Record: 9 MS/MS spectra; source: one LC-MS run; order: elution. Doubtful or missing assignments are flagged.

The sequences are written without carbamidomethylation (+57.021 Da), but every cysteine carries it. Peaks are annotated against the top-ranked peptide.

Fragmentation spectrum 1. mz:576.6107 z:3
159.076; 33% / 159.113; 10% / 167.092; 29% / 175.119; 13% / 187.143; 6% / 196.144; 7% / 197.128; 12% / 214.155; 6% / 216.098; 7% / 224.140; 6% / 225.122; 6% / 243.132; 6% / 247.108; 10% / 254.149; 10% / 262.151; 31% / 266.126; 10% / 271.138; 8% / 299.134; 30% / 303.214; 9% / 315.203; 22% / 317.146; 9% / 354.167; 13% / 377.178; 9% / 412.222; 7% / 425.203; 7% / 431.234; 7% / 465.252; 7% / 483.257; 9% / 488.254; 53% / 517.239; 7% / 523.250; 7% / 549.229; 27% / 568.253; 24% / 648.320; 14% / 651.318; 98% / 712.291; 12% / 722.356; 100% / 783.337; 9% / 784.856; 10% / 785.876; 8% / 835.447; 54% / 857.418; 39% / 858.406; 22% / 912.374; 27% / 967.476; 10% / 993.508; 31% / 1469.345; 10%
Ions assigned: no assignments
Hits: unassigned

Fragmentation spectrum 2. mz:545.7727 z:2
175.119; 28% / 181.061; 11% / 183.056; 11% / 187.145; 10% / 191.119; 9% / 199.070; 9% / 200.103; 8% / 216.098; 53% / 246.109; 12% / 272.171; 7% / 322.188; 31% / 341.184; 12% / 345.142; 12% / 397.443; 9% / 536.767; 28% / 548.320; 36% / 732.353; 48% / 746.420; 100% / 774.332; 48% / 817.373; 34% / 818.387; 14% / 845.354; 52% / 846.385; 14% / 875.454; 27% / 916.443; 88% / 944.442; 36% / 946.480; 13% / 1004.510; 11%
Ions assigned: no assignments
Hits: no reliable match

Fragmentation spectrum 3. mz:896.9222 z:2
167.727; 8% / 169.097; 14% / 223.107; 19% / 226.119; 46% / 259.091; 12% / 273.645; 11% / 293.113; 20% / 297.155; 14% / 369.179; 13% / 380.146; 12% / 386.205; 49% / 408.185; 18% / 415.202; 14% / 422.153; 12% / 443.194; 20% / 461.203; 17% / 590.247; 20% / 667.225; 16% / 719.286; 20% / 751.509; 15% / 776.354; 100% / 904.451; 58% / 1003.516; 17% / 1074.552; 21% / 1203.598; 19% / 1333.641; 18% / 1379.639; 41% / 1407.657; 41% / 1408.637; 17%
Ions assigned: no assignments
Hits: none found

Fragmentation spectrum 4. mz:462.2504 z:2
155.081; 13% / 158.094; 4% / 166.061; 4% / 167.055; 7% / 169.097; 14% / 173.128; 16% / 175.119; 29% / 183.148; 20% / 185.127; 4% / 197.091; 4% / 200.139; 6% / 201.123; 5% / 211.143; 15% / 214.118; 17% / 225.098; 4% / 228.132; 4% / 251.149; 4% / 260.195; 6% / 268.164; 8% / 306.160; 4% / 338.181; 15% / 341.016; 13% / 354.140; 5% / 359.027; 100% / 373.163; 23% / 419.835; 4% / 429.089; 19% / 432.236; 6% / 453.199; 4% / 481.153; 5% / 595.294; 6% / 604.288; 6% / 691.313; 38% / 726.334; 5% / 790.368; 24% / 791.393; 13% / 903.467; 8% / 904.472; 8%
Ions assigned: no assignments
Hits: unknown

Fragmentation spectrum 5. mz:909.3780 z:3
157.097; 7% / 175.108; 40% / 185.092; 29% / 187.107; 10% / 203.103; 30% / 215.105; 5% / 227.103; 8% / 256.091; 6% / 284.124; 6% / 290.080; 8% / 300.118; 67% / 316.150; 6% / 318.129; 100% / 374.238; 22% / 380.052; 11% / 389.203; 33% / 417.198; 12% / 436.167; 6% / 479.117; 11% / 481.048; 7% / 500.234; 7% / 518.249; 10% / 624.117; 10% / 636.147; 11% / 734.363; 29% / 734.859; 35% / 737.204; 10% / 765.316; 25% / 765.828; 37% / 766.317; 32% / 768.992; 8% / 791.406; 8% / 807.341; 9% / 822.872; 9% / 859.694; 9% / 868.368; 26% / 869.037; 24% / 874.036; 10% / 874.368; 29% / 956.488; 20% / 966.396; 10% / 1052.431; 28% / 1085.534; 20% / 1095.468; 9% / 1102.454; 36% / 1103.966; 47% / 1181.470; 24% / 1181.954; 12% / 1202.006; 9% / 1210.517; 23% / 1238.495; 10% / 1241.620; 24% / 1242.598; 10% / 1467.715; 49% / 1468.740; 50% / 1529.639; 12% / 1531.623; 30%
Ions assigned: no assignments
Hits: unidentified

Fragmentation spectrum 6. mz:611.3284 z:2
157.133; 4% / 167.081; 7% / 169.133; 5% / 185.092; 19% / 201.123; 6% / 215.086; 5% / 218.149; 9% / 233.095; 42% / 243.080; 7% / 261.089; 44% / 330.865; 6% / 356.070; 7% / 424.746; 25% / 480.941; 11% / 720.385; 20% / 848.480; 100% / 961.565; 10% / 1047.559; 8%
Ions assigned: no assignments
Hits: not identified

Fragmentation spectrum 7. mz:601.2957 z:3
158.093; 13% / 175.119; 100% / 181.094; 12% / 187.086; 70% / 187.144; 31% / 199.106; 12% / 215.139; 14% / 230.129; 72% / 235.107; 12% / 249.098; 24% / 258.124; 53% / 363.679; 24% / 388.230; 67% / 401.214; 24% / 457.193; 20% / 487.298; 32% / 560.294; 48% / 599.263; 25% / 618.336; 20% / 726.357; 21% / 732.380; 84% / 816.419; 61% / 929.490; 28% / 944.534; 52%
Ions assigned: no assignments
Hits: unassigned
Some peaks fit a peptide that may have been co-isolated: AWPETEAALVNMVAAAR (3+, m/z 600.64): 175.119 [y1], 258.124 [b2], 388.230 [y4], 487.298 [y5], 618.336 [y6], 732.380 [y7], 944.534 [y9]

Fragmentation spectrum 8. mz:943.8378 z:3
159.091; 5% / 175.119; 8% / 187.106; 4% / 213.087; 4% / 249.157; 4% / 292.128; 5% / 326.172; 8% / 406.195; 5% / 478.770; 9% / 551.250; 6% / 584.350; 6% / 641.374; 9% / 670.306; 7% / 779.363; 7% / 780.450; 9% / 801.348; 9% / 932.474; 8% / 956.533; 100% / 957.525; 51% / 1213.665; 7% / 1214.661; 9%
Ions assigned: no assignments
Hits: unassigned

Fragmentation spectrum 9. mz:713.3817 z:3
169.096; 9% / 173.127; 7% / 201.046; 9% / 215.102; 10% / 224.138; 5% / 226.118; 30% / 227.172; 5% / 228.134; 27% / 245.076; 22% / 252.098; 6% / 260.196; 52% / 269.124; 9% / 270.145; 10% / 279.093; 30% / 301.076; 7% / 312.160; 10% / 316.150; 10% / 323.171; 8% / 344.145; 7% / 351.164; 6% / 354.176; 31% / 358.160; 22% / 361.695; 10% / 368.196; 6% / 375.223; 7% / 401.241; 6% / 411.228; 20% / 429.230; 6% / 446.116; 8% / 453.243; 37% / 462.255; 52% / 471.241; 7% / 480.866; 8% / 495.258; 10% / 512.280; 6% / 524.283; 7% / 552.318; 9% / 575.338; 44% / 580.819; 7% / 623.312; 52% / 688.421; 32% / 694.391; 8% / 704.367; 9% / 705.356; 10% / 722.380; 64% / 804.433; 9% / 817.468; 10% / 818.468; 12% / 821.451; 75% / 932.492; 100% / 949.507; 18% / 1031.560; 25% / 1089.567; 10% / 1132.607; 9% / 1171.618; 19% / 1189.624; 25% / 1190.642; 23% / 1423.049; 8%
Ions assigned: no assignments
Hits: none found

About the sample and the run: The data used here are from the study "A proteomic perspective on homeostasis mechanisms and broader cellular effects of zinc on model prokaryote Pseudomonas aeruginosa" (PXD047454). The biological material was derived from Pseudomonas aeruginosa PAO1. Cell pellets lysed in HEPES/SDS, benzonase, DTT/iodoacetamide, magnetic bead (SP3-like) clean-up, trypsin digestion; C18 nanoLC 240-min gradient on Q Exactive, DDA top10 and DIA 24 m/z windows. The sample: material: cells; medium: M9 minimal medium; time: 16 h (mid-log phase). The protease here was trypsin. Instrument of acquisition: Q Exactive.